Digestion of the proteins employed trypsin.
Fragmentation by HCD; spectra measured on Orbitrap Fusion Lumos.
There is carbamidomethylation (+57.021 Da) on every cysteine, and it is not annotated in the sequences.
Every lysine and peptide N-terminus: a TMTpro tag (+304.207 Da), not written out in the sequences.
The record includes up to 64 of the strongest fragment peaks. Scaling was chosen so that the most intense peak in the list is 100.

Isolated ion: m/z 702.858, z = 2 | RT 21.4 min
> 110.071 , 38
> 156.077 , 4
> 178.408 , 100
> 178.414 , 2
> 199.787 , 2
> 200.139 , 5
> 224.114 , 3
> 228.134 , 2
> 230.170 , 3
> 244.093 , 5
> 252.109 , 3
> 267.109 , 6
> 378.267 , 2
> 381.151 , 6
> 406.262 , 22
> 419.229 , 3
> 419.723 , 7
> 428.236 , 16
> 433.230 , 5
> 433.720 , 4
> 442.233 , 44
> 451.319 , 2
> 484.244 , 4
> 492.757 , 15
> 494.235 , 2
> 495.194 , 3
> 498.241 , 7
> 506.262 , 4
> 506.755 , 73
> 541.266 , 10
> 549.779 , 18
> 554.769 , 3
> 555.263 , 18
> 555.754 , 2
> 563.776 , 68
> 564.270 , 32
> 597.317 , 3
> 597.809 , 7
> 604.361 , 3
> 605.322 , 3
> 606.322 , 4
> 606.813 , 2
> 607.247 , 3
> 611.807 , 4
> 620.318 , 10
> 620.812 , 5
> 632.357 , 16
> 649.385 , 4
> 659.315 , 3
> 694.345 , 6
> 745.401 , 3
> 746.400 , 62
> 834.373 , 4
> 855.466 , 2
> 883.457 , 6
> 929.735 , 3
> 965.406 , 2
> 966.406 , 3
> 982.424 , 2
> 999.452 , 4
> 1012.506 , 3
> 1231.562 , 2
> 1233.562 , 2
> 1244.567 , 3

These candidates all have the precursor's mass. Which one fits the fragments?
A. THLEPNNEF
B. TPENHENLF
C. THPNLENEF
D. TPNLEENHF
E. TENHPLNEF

Final answer: B, TPENHENLF. The b and y ion matches total 3 for A, 11 for B, 3 for C, 3 for D and 5 for E.

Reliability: firm
Matched peaks:
110.071 imm. H
200.139 int NL-CO
224.114 int NH-CO
228.134 int NL
244.093 int EN
252.109 int NH
267.109 int HE
378.267 a1
381.151 int ENH
406.262 b1
433.230 b5-H2O++
433.720 b5-NH3++
442.233 b5++
494.235 int HENL
495.194 int NHEN
498.241 b6-NH3++
506.755 b6++
554.769 b7-H2O++
555.263 b7-NH3++
563.776 b7++
604.361 a3
607.247 int PENHE
611.807 b8-NH3++
620.318 b8++
632.357 b3
659.315 y5
694.345 precursor-NH3++
746.400 b4
855.466 a5
883.457 b5
982.424 y8-NH3
999.452 y8
1012.506 b6